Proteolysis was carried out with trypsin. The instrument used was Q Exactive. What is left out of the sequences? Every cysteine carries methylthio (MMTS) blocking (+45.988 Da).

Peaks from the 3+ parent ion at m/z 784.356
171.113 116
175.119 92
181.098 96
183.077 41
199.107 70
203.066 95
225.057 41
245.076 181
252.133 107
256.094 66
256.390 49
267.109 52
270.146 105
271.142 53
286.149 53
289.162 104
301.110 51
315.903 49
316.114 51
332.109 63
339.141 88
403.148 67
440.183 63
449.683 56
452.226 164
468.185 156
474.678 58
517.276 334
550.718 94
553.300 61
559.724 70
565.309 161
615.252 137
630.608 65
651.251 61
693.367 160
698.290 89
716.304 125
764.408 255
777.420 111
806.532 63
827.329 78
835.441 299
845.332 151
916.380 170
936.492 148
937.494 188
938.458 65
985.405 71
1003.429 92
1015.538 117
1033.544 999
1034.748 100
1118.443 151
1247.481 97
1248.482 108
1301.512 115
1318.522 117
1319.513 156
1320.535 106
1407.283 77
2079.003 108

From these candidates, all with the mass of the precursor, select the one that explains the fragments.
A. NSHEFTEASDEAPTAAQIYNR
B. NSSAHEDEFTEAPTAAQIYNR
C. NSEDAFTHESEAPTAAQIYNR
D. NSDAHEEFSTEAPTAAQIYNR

It is A, NSHEFTEASDEAPTAAQIYNR. Matches among the b and y ions: 19 for A, 14 for B, 14 for C and 14 for D.

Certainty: 0.99
Assigned peaks:
- internal PT-CO, 171.11
- y_1+, 175.12
- internal PT-H2O, 181.10
- internal PT, 199.11
- internal SD, 203.07
- internal DE, 245.08
- internal APT-H2O, 252.13
- internal HE, 267.11
- internal APT, 270.15
- internal AAQ, 271.14
- y_2+, 289.16
- internal DEA, 316.11
- internal SDE, 332.11
- b_3+, 339.14
- internal EASD, 403.15
- y_3+, 452.23
- b_4+, 468.19
- y_9++, 517.28
- b_10-H2O++, 550.72
- b_10++, 559.72
- y_4+, 565.31
- b_5+, 615.25
- b_12-NH3++, 651.25
- y_5+, 693.37
- b_6-H2O+, 698.29
- b_6+, 716.30
- y_6+, 764.41
- b_7-H2O+, 827.33
- y_7+, 835.44
- b_8+, 916.38
- y_8+, 936.49
- b_9-H2O+, 985.41
- y_9-H2O+, 1015.54
- y_9+, 1033.54
- b_10+, 1118.44
- b_11+, 1247.48
- b_11+ isotope, 1248.48
- b_12+, 1318.52